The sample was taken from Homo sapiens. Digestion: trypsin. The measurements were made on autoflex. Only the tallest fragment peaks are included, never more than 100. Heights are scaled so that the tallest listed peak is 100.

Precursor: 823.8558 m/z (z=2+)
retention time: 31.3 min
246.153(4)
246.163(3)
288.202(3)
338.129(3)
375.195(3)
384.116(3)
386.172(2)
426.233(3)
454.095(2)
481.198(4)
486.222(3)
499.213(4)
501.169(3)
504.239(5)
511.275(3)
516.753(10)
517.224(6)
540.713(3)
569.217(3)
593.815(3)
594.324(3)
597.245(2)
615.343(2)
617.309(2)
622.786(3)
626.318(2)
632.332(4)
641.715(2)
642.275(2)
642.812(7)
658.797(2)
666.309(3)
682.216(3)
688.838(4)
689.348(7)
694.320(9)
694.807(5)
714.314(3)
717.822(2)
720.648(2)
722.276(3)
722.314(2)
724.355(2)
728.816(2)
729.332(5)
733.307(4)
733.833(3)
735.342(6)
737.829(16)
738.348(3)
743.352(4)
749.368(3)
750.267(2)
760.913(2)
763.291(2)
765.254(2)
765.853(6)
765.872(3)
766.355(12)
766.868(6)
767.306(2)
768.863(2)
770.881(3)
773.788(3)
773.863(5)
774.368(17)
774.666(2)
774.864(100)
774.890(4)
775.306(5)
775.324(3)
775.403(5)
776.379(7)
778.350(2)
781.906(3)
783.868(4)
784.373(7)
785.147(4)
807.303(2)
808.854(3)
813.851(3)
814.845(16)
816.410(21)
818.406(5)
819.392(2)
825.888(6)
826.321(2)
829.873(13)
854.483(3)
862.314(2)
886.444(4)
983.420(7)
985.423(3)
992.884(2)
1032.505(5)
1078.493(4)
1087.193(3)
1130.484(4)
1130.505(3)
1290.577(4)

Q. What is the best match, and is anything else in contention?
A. GDSGSLFS[Phospho]PSKEEAR
Estimated probability: 99%
Runners-up: none found

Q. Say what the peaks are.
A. y2 +AR = 246.15 | y3 +E = 375.20 | y4 +E = 504.24 | y5 +K = 632.33 | y7 +PS = 816.41 | y8 +S[Phospho] = 983.42 | y9 +F = 1130.48 | y12^2 +GSL = 694.32 | y13^2 +S = 737.83 | b6 = 517.22 | y4-18 = 486.22 | y9-98 = 1032.51 | y9-98^2 = 516.75 | y13-98^2 = 688.84 | y13-18^2 = 728.82 | y13-17^2 = 729.33 | b6-18 = 499.21 | b8-98 = 733.31 | precursor-98^2 = 774.86 | precursor-18^2 = 814.85